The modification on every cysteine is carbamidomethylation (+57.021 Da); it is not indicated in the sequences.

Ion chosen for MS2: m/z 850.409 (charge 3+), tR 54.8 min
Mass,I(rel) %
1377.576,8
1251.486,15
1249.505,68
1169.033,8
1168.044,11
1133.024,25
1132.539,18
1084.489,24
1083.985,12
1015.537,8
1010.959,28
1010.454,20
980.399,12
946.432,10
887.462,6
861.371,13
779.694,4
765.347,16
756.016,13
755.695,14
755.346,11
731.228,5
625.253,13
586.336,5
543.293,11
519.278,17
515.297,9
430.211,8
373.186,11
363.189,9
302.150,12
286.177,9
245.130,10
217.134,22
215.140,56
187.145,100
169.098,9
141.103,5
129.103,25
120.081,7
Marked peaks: 363.189 -> y3 +SEK | 519.278 -> y5 +GV | 980.399 -> y9 | 1249.505 -> y12 +PGD | 625.253 -> y12^2 | 1377.576 -> y13 +K | 861.371 -> y16^2 +VNM | 946.432 -> y18^2 +GI | 1010.454 -> y20^2 +GA | 1083.985 -> y21^2 +F | 1132.539 -> y22^2 +P | 755.346 -> y22^3 | 1168.044 -> y23^2 +A | 215.140 -> b2 +TI | 286.177 -> b3 +A | 129.103 -> y1-H2O | 187.145 -> a2 | 141.103 -> internal-AP-CO | 169.098 -> internal-AP | 217.134 -> internal-PF-CO | 245.130 -> internal-PF | 302.150 -> internal-PFG | 373.186 -> internal-APFG | 430.211 -> internal-PFGAG | 543.293 -> internal-PFGAGI | 120.081 -> imm(F) | 1010.959 -> y20^2 13C | 1084.489 -> y21^2 13C
Top hit: TIAPFGAGIVNMKPGDEGCDGVSEK [90%]
Mods: only the fixed ones
Molecular formula: C108H173N29O38S2
Calculated mass: 2548.1938 Da
Share of listed intensity explained: 81%
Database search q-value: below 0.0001
Protein: Proline--tRNA ligase (proS, Q57DT1)
Taxon: Brucella abortus
Neutral mass: 2548.205 Da
Stretches of unproven order: T1-I2, G6-A7, G8-I9, V10-M12, P14-D16, E17-D20, G21-V22, S23-K25

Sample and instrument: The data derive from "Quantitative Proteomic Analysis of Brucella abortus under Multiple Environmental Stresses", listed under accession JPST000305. The sample material stems from Brucella abortus. Conditions of this sample: strain: 104-M; material: cells. The peptides come from proteins digested with trypsin. Measured on Q Exactive.